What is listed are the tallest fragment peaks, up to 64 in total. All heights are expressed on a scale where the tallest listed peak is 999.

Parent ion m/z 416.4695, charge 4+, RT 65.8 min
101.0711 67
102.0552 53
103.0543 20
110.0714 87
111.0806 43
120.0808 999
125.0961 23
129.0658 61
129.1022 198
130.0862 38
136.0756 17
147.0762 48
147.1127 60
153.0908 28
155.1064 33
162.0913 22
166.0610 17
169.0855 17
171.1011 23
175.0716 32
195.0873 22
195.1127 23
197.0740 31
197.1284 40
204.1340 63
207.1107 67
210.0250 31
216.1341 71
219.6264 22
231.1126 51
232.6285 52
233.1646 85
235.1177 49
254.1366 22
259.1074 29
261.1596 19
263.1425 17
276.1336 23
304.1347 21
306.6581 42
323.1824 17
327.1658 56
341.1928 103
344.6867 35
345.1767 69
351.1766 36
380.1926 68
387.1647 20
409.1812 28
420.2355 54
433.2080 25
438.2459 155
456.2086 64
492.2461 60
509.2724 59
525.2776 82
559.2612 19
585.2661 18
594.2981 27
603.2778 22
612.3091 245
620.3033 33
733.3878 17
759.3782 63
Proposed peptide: (+43.01)-KSKEFQLFSSPHGK - 98%
Precursor error: -2.2 ppm
Bond coverage: 7 of 13
Species: Homo sapiens
Order taken from the database: K1-L7
What each peak is:
120.0808: immonium F
612.3091: y6
129.1022: y1-18
438.2459: y4
341.1928: y3
110.0714: immonium H
233.1646: int LF-28
525.2776: y5
216.1341: int SK
345.1767: int SKE
380.1926: y7^2+
101.0711: immonium Q
204.1340: y2
759.3782: y7
147.1127: y1
492.2461: y9-17^2+
327.1658: int SKE-18
420.2355: y4-18
102.0552: immonium E
235.1177: int PH
147.0762: int SS-28
306.6581: y6^2+
130.0862: y1-17
175.0716: int SS
409.1812: int SSPH
594.2981: y6-18
171.1011: y3^2+
276.1336: int FQ
195.0873: int HG
219.6264: y4^2+
254.1366: y5-18^2+
261.1596: int LF
323.1824: y3-18
263.1425: y5^2+

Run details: Sampled organism(s): Homo sapiens. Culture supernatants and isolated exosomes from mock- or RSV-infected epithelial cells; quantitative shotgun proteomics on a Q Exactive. Note that fragmentation was by HCD.